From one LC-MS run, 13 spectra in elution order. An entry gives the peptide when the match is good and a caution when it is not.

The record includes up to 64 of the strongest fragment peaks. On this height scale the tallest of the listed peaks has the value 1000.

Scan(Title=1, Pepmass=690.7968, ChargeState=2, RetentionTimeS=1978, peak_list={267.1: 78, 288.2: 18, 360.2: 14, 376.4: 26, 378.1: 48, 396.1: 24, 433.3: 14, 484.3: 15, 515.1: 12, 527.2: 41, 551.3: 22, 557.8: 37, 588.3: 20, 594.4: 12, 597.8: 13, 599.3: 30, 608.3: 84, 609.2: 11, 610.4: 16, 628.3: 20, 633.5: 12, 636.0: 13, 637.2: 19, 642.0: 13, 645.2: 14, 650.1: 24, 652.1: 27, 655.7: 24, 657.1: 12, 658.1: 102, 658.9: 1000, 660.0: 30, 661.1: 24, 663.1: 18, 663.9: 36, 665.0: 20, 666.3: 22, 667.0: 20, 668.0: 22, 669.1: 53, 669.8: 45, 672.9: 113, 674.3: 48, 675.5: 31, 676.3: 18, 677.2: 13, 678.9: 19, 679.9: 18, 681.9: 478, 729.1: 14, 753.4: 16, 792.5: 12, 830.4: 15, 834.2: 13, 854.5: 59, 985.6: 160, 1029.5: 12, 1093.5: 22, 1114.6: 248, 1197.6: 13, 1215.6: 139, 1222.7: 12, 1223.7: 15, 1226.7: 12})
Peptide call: (tmt)-SAYDSTMETM(ox) [99%]
Marked peaks: 267.1 y2 +TM(ox), 396.1 y3 +E, 527.2 y4 +M, 551.3 b3 +(tmt)-SAY, 666.3 b4 +D, 854.5 b6 +ST, 985.6 b7 +M, 1114.6 b8 +E, 1215.6 b9 +T, 378.1 y3-H2O, 681.9 precursor-H2O++

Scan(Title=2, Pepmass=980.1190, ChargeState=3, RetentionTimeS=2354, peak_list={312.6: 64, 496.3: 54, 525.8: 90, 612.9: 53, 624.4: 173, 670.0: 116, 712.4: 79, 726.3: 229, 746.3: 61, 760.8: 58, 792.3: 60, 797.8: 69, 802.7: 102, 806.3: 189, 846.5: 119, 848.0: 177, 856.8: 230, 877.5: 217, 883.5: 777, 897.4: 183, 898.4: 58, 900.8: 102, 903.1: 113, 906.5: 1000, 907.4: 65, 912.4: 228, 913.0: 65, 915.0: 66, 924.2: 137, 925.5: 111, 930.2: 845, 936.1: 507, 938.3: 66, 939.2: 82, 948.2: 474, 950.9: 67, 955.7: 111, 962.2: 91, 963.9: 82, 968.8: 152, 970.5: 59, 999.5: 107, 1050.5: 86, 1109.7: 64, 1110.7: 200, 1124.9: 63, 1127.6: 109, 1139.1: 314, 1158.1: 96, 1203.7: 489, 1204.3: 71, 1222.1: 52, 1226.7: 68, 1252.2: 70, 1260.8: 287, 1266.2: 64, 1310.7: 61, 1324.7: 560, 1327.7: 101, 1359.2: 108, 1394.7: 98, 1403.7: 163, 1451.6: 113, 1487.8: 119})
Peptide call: (tmt)-EHQPDVDSSNIC(cam)TVQTHVENQSAN [99%]
Marked peaks: 999.5 y9, 1127.6 y10 +Q, 1226.7 y11 +V, 1327.7 y12 +T, 1487.8 y13 +C(cam), 1158.1 y21++, 1222.1 y22++ +Q, 496.3 b2 +(tmt)-EH, 624.4 b3 +Q, 312.6 b3++, 1050.5 b7, 525.8 b7++, 612.9 b9++ +SS, 670.0 b10++ +N, 1451.6 b11 +I, 726.3 b11++, 806.3 b12++ +C(cam), 856.8 b13++ +T, 906.5 b14++ +V, 970.5 b15++ +Q, 1139.1 b18++ +THV, 1203.7 b19++ +E, 1260.8 b20++ +N, 1324.7 b21++ +Q, 883.5 b21+++, 1403.7 b23++ +SA, 848.0 b13-H2O++, 897.4 b14-H2O++, 1359.2 b22-H2O++, 1394.7 b23-H2O++, 936.1 b23+++ or y17-H2O++

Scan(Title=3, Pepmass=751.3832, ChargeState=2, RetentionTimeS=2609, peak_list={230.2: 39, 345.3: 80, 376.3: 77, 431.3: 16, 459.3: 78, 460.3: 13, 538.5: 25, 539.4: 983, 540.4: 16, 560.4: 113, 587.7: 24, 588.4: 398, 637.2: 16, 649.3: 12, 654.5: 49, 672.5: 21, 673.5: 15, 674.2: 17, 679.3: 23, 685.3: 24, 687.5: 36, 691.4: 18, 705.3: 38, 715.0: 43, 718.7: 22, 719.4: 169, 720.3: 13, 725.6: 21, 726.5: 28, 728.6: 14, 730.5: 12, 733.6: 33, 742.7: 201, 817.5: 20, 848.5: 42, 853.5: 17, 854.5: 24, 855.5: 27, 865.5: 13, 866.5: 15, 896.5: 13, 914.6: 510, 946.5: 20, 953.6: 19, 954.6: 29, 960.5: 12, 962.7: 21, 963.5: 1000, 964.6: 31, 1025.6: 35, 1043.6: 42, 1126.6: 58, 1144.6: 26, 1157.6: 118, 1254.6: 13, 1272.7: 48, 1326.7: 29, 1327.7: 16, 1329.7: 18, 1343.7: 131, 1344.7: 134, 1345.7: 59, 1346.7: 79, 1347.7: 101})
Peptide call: (tmt)-N(deam)NEPYDYK(tmt) [98%]
Marked peaks: 376.3 y1 +K(tmt), 539.4 y2 +Y, 654.5 y3 +D, 914.6 y5 +PY, 1043.6 y6 +E, 1157.6 y7 +N, 345.3 b1 +(tmt)-N(deam), 459.3 b2 +N, 588.4 b3 +E, 685.3 b4 +P, 848.5 b5 +Y, 963.5 b6 +D, 1126.6 b7 +Y, 1025.6 y6-H2O, 560.4 a3, 742.7 precursor-H2O++, 460.3 b2 13C, 540.4 y2 13C, 964.6 b6 13C

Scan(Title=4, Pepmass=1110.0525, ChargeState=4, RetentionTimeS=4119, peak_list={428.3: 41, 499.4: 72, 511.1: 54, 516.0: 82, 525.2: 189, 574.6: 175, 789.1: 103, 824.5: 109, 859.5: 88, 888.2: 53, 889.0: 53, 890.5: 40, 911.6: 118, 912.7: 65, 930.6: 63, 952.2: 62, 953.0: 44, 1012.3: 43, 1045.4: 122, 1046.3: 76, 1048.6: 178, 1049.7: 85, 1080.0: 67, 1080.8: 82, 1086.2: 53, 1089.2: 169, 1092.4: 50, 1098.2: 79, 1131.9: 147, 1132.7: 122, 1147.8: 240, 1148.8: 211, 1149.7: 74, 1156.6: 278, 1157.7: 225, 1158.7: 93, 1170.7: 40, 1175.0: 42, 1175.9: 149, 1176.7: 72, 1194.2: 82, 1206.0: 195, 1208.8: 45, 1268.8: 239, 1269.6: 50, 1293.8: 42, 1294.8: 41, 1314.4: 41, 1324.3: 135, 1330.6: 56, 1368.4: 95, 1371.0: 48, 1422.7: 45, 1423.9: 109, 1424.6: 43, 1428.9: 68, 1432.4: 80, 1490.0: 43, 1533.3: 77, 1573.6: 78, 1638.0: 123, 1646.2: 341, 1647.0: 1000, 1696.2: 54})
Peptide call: (tmt)-VVAPVESHVPESN(deam)QAQGESPAANEGTTVQHPEAPQEEK(tmt) [40%] or (tmt)-VVAPVESHVPESNQ(deam)AQGESPAANEGTTVQHPEAPQEEK(tmt) [15%] or (tmt)-VVAPVESHVPESNQAQGESPAAN(deam)EGTTVQHPEAPQEEK(tmt) [15%] or (tmt)-VVAPVESHVPESNQAQ(deam)GESPAANEGTTVQHPEAPQEEK(tmt) [10%]
Marked peaks for the first candidate: 859.5 y5, 930.6 y6 +A, 1156.6 y8 +PE, 1293.8 y9 +H, 890.5 y14++, 1131.9 y19++, 1175.0 y20++ +S, 1646.2 y29++, 428.3 b2 +(tmt)-VV, 499.4 b3 +A, 824.5 b6 +PVE, 911.6 b7 +S, 1048.6 b8 +H, 525.2 b8++, 1147.8 b9 +V, 574.6 b9++, 952.2 b16++, 1045.4 b18++ +GE, 1422.7 y25-H2O++, 516.0 b8-H2O++, 912.7 b7 13C, 1049.7 b8 13C, 1148.8 b9 13C, 1157.7 y8 13C, 1294.8 y9 13C

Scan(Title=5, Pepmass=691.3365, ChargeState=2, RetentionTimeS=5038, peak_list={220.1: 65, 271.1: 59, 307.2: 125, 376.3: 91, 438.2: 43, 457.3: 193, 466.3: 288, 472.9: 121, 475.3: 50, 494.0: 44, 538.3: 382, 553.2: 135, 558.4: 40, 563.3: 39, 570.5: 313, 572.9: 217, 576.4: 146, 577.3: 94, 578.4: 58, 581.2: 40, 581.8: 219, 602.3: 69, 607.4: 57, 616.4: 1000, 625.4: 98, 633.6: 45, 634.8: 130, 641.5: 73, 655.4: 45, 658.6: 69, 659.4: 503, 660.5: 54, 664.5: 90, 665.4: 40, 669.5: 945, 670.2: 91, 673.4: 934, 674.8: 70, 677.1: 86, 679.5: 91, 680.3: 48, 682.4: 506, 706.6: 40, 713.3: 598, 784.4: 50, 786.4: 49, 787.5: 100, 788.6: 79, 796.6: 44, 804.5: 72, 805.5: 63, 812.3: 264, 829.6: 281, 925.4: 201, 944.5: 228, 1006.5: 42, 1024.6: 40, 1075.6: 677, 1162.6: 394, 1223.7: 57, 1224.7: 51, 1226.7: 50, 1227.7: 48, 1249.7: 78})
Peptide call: (tmt)-GAVLVC(cam)DMSSN [99%]
Marked peaks: 220.1 y2 +SN, 307.2 y3 +S, 438.2 y4 +M, 553.2 y5 +D, 713.3 y6 +C(cam), 812.3 y7 +V, 925.4 y8 +L, 1024.6 y9 +V, 457.3 b3 +(tmt)-GAV, 570.5 b4 +L, 669.5 b5 +V, 829.6 b6 +C(cam), 944.5 b7 +D, 1075.6 b8 +M, 1162.6 b9 +S, 1249.7 b10 +S, 1006.5 y9-H2O, 641.5 a5, 682.4 precursor-H2O++

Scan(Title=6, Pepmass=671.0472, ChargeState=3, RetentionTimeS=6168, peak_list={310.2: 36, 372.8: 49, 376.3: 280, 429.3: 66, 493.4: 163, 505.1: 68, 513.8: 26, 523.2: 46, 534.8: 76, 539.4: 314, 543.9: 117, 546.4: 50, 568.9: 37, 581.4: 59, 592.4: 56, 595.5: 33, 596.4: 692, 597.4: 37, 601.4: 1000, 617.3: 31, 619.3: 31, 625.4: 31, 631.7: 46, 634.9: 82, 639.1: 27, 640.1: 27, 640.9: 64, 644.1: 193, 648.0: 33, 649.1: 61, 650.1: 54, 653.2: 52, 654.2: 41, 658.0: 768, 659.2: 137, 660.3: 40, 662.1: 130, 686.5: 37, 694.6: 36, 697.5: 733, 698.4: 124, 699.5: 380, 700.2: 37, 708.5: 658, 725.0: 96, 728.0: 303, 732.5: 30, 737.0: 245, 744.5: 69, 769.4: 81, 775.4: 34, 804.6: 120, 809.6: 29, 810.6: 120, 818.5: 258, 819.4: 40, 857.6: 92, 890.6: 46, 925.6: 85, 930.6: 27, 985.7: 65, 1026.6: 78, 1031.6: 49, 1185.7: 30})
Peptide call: (tmt)-THIYIQTDITGYK(tmt) [99%]
Marked peaks: 376.3 y1 +K(tmt), 539.4 y2 +Y, 596.4 y3 +G, 697.5 y4 +T, 810.6 y5 +I, 925.6 y6 +D, 1026.6 y7 +T, 513.8 y7++, 634.9 y9++ +IQ, 581.4 b3 +(tmt)-THI, 744.5 b4 +Y, 372.8 b4++, 857.6 b5 +I, 429.3 b5++, 985.7 b6 +Q, 493.4 b6++, 543.9 b7++ +T, 601.4 b8++ +D, 658.0 b9++ +I, 708.5 b10++ +T, 737.0 b11++ +G, 818.5 b12++ +Y, 699.5 b10-H2O++, 728.0 b11-H2O++, 597.4 y3 13C, 698.4 y4 13C

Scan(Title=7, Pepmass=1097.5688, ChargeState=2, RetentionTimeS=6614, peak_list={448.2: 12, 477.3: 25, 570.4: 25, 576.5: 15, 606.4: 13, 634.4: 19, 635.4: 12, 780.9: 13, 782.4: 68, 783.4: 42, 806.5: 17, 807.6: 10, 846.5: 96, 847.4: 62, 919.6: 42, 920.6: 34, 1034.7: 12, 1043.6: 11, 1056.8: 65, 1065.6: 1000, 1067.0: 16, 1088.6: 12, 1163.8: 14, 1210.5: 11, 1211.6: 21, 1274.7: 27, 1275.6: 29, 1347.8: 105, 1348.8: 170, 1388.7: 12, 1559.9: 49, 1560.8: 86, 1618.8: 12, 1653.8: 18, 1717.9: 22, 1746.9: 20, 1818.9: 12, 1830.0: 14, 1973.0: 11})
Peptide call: (tmt)-AM(ox)WPDGQQ(deam)DITEVTK(tmt) [80%] or (tmt)-AM(ox)WPDGQ(deam)QDITEVTK(tmt) [5%]
Marked peaks for the first candidate: 477.3 y2 +TK(tmt), 576.5 y3 +V, 806.5 y5 +TE, 919.6 y6 +I, 1348.8 y10, 1560.8 y12 +PD, 634.4 b3 +(tmt)-AM(ox)W, 846.5 b5 +PD, 1275.6 b9, 1388.7 b10 +I, 1618.8 b12 +TE, 1717.9 b13 +V, 1818.9 b14 +T, 1274.7 y9-NH3, 606.4 a3, 807.6 y5 13C, 847.4 b5 13C

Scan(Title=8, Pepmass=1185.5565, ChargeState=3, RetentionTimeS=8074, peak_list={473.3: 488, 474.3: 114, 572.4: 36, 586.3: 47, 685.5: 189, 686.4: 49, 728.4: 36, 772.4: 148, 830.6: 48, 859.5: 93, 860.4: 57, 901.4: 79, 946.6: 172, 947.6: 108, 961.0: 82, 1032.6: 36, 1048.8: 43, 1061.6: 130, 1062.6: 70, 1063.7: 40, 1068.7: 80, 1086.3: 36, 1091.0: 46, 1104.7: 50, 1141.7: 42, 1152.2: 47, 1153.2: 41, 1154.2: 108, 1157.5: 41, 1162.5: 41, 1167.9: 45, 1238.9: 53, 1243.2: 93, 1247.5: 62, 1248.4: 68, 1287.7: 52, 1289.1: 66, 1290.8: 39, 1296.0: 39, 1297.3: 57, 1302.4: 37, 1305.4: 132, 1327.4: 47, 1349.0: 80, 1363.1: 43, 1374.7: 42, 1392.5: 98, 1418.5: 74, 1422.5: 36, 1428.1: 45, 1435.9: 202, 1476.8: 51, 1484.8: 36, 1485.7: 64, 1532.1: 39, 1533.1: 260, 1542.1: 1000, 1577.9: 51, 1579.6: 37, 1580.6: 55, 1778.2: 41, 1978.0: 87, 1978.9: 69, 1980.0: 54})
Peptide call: (tmt)-ENVISSSPEDSGM(ox)GN(deam)DISAEDIC(cam)AEDIPK(tmt) [70%]
Marked peaks: 473.3 y2 +PK(tmt), 586.3 y3 +I, 830.6 y5 +ED, 901.4 y6 +A, 1061.6 y7 +C(cam), 1091.0 y18++, 1305.4 y22++, 1349.0 y23++ +S, 1392.5 y24++ +S, 1435.9 y25++ +S, 572.4 b3 +(tmt)-ENV, 685.5 b4 +I, 772.4 b5 +S, 859.5 b6 +S, 946.6 b7 +S, 1287.7 b10 +PED, 1374.7 b11 +S, 1978.9 b17, 1363.1 b24++, 1542.1 y27++ or b27++, 474.3 y2 13C, 686.4 b4 13C, 860.4 b6 13C, 947.6 b7 13C, 1980.0 b17 13C

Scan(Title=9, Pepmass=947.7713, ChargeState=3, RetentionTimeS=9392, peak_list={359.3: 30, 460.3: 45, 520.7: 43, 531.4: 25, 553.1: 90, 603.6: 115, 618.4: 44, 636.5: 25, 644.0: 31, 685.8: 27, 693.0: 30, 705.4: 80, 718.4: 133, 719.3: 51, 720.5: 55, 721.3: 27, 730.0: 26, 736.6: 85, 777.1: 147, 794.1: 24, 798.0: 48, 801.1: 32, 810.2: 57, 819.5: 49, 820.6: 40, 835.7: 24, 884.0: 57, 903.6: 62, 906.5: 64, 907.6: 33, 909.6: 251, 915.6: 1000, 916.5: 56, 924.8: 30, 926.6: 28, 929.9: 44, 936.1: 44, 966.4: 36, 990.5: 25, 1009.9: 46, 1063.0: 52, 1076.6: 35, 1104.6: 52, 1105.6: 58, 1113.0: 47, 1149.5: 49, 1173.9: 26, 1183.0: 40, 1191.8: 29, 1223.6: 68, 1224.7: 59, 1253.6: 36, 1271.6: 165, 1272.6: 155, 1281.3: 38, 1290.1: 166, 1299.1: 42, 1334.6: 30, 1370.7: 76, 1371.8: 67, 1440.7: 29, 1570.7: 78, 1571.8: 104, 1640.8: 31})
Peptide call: (tmt)-DMNQPSSSFFSIS(ph)PTSNSSATIAR [95%]
Marked peaks: 359.3 y3 +IAR, 460.3 y4 +T, 531.4 y5 +A, 618.4 y6 +S, 705.4 y7 +S, 819.5 y8 +N, 906.5 y9 +S, 1104.6 y11 +PT, 553.1 y11++, 1271.6 y12 +S(ph), 636.5 y12++, 693.0 y13++ +I, 736.6 y14++ +S, 718.4 b4, 1076.6 b8, 1223.6 b9 +F, 1370.7 b10 +F, 1570.7 b12 +SI, 990.5 y10-NH3, 1253.6 y12-H2O, 644.0 y13-H3PO4++, 1440.7 b11-NH3, 777.1 b12-H2O++, 915.6 precursor-H3PO4+++, 719.3 b4 13C, 907.6 y9 13C, 1224.7 b9 13C, 1272.6 y12 13C, 1371.8 b10 13C

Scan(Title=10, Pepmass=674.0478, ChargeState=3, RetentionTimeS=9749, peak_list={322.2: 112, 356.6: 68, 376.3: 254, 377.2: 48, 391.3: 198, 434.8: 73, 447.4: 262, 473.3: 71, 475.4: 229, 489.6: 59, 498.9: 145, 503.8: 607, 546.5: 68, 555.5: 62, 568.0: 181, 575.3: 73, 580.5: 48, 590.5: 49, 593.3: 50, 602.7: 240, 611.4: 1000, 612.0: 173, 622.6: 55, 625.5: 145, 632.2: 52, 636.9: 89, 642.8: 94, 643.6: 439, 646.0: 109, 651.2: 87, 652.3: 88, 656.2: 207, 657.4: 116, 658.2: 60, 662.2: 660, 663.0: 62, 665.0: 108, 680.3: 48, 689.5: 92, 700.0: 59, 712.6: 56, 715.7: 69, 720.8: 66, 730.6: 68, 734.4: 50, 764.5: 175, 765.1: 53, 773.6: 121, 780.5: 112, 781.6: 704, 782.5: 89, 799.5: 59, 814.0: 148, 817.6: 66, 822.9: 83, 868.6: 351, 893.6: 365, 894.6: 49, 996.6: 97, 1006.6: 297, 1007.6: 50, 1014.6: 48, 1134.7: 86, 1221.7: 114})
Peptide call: (tmt)-C(cam)IYNLLQSS(-h2o)SPAVK(tmt) [55%] or (tmt)-C(cam)IYNLLQSSS(-h2o)PAVK(tmt) [25%] or (tmt)-C(cam)IYNLLQS(-h2o)SSPAVK(tmt) [5%]
Marked peaks for the first candidate: 376.3 y1 +K(tmt), 475.4 y2 +V, 546.5 y3 +A, 643.6 y4 +P, 322.2 y4++, 730.6 y5 +S, 799.5 y6 +S(-h2o), 1014.6 y8 +QS, 780.5 b4, 893.6 b5 +L, 447.4 b5++, 1006.6 b6 +L, 503.8 b6++, 1134.7 b7 +Q, 568.0 b7++, 1221.7 b8 +S, 611.4 b8++, 646.0 b9++ +S(-h2o), 689.5 b10++ +S, 773.6 b12++ +PA, 822.9 b13++ +V, 625.5 y4-H2O, 712.6 y5-H2O, 781.6 y6-H2O, 434.8 y7-H2O++, 996.6 y8-H2O, 498.9 y8-H2O++, 555.5 y9-H2O++, 636.9 b9-H2O++, 764.5 b12-H2O++, 814.0 b13-H2O++, 377.2 y1 13C, 894.6 b5 13C, 1007.6 b6 13C

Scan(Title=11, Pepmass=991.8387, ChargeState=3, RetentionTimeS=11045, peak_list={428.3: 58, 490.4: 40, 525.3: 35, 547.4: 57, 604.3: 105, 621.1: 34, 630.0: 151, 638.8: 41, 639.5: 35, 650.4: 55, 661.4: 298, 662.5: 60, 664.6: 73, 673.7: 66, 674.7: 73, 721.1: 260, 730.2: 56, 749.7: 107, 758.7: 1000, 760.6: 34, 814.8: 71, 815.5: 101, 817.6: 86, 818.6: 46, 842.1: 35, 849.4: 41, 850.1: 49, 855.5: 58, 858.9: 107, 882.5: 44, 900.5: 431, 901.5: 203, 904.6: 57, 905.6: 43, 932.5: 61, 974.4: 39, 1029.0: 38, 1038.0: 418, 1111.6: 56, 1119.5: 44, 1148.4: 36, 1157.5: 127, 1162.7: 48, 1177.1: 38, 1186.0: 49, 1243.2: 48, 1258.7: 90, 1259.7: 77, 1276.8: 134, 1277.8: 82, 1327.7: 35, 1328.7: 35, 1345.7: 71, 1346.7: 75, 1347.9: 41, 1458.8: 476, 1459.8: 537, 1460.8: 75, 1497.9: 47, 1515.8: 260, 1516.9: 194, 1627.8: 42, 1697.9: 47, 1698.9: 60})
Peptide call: (tmt)-ESGFSYPNFSLPAAN(deam)GLSSGVGGGGGK(tmt) [65%]
Marked peaks: 490.4 y3 +GGK(tmt), 547.4 y4 +G, 604.3 y5 +G, 661.4 y6 +G, 760.6 y7 +V, 817.6 y8 +G, 904.6 y9 +S, 1276.8 y13, 1515.8 y16 +PAA, 758.7 y16++, 858.9 y18++ +SL, 1038.0 y21++ +PNF, 1162.7 y23++ +SY, 650.4 b4, 900.5 b6 +SY, 1111.6 b8 +PN, 1258.7 b9 +F, 1345.7 b10 +S, 1458.8 b11 +L, 1697.9 b14 +PAA, 1157.5 b21++, 1497.9 y16-H2O, 749.7 y16-H2O++, 1698.9 y18-NH3, 428.3 b2-H2O, 882.5 b6-H2O, 1327.7 b10-H2O, 1328.7 b10-NH3, 630.0 y13-H2O++ or b9++, 662.5 y6 13C, 818.6 y8 13C, 901.5 b6 13C, 1277.8 y13 13C, 1346.7 b10 13C, 1459.8 b11 13C, 1516.9 y16 13C

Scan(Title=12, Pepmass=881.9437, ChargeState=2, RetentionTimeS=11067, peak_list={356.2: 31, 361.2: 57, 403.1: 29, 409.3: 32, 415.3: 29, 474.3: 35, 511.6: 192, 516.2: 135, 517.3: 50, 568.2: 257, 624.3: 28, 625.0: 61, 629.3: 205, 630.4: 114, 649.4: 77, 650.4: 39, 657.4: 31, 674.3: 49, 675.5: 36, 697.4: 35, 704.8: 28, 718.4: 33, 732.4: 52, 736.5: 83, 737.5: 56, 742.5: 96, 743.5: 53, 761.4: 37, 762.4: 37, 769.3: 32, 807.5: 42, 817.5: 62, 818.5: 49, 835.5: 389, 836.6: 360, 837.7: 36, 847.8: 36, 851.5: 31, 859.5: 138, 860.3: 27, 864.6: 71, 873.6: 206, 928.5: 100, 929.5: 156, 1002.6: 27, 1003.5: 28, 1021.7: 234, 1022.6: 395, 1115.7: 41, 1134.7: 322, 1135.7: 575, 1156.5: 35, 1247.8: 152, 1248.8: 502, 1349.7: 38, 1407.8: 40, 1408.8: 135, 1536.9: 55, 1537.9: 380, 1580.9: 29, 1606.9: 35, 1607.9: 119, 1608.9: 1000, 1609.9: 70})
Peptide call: (tmt)-GQSFSVWILC(cam)EAH [99%]
Marked peaks: 356.2 y3 +EAH, 516.2 y4 +C(cam), 629.3 y5 +L, 742.5 y6 +I, 928.5 y7 +W, 415.3 b2 +(tmt)-GQ, 649.4 b4 +SF, 736.5 b5 +S, 835.5 b6 +V, 1021.7 b7 +W, 1134.7 b8 +I, 1247.8 b9 +L, 1407.8 b10 +C(cam), 1536.9 b11 +E, 1607.9 b12 +A, 718.4 b5-H2O, 817.5 b6-H2O, 1003.5 b7-H2O, 474.3 a3, 807.5 a6, 517.3 y4 13C, 650.4 b4 13C, 743.5 y6 13C

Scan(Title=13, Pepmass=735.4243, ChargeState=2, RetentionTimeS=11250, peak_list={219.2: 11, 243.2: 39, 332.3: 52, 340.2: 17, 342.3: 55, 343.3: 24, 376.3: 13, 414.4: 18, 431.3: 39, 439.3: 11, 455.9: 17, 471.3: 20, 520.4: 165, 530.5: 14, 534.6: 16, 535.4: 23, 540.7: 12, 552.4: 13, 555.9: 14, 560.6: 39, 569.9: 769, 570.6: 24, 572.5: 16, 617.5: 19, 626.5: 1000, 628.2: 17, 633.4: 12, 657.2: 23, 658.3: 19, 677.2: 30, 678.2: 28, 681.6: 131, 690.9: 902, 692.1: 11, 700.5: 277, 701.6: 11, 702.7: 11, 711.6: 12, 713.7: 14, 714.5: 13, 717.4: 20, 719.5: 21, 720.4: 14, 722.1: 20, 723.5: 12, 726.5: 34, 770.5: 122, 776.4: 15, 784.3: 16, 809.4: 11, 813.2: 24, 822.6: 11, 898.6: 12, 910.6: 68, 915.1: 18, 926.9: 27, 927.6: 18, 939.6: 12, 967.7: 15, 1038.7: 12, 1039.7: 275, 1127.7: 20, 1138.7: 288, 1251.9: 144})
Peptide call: (tmt)-LAGTQPLEVLEA [99%]
Marked peaks: 332.3 y3 +LEA, 431.3 y4 +V, 770.5 y7 +PLE, 1127.7 y11, 343.3 b1 +(tmt)-L, 471.3 b3 +AG, 700.5 b5 +TQ, 910.6 b7 +PL, 1039.7 b8 +E, 1138.7 b9 +V, 1251.9 b10 +L, 726.5 precursor-H2O++, 701.6 b5 13C

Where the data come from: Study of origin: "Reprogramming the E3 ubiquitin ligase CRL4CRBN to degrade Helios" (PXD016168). This sample is of Homo sapiens origin. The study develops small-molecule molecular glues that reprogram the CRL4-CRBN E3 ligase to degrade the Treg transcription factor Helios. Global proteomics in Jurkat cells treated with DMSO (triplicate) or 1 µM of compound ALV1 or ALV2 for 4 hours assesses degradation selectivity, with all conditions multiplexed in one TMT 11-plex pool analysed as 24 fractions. The sample: run type: fraction series; strain: Jurkat; material: cells; health: T-cell acute lymphoblastic leukemia cell line; time: 4 hours; tmt channels: vehicle (DMSO) x3, ALV1 1 µM, ALV2 1 µM; fraction: 14. Protease used: trypsin. Instrument: Orbitrap Fusion Lumos; fragmentation: CID. The fragment scans are low resolution (about ±0.5 m/z).